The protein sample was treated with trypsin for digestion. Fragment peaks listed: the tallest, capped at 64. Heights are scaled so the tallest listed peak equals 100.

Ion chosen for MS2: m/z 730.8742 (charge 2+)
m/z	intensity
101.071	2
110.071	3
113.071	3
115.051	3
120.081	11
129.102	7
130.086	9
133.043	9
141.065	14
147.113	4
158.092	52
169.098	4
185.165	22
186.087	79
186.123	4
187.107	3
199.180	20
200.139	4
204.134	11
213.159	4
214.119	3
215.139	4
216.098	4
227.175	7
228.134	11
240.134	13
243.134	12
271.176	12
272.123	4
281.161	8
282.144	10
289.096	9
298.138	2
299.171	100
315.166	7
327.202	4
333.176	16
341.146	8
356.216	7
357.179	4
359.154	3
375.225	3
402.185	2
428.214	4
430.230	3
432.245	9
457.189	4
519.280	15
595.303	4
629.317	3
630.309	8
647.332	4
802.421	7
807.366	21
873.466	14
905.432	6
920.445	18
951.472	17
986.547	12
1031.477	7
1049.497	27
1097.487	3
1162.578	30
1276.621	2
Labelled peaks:
immonium Q 101.071
y1-H2O 129.102
y1-NH3 130.086
immonium C(cam) 133.043
y1 147.113
a2 158.092
int(SV-H2O) 169.098
b2 186.087
int(SV) 187.107
int(II-CO) 199.180
int(IE-CO) 215.139
int(QS) 216.098
int(II) 227.175
int(IE) 243.134
a3 271.176
b3-H2O 281.161
b3-NH3 282.144
int(C[Carbamidomethyl]Q) 289.096
b3 299.171
y2-H2O 315.166
y2 333.176
int(IIE) 356.216
y3 432.245
y4 519.280
y5-NH3 630.309
y5 647.332
y6 807.366
y7 920.445
y8-H2O 1031.477
y8 1049.497
y9 1162.578
Interpretation: NAIIELC[Carbamidomethyl]QSVE[Carbamidomethyl]K
Estimated probability: 0.65
Alternative assignments: NAIIELC[Carbamidomethyl]QSVEK[Carbamidomethyl] (confidence 0.10); other (confidence 0.25)
Measured neutral mass: 1459.734 Da